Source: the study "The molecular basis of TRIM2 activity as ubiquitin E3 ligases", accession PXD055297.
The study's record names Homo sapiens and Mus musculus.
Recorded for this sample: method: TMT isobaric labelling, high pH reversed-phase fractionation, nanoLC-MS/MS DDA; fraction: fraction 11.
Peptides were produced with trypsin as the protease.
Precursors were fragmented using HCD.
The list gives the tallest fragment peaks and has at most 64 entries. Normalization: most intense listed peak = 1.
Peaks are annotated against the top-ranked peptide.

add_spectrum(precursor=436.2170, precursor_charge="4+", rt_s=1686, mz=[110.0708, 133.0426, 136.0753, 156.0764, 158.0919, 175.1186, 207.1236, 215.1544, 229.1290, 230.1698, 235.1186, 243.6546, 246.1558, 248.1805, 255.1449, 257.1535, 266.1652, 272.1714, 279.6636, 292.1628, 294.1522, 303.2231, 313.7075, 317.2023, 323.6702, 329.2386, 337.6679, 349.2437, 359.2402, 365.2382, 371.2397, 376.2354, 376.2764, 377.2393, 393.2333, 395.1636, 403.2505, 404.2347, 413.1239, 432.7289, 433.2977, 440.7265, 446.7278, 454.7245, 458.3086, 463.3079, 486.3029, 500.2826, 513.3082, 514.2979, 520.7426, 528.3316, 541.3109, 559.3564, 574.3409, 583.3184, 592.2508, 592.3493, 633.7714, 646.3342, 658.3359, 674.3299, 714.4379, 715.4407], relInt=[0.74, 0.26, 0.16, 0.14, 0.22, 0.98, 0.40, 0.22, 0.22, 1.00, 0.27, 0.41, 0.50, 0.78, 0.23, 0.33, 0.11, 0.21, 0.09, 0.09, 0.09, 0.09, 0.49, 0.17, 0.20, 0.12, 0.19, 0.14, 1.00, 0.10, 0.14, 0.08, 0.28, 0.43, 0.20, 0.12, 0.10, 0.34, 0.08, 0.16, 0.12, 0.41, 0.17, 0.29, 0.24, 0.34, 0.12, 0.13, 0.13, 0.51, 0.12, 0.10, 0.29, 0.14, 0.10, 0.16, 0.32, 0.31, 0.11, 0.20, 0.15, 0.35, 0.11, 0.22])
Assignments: 230.1698 [tag ion]; 359.2402 [y3]; 175.1186 [y1]; 110.0708 [immonium H]; 514.2979 [b2]; 246.1558 [y2]; 377.2393 [b1]; 207.1236 [internal PH-CO]; 674.3299 [b3]; 592.2508 [b7^2+]; 454.7245 [b5^2+]; 235.1186 [internal PH]; 133.0426 [immonium C(cam)]; 458.3086 [y4]; 229.1290 [y2-NH3]; 158.0919 [y1-NH3]; 646.3342 [a3]; 337.6679 [b3^2+]; 349.2437 [a1]; 559.3564 [y5]; 486.3029 [a2]; 633.7714 [b8-H2O^2+]; 413.1239 [internal HC(cam)D]
Ranking:
1. (tmt)-FHC(cam)PHC(cam)DTVIAR | secure
Mods: a TMT 6/10/11-plex tag on the N-terminus, carbamidomethylation on C3 and carbamidomethylation on C6; Monoisotopic mass: 1740.8391 Da; Error: -0.1 ppm; Share of listed intensity explained: 51%; Bond coverage: 9 of 11; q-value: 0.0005; Measured neutral mass: 1740.839 Da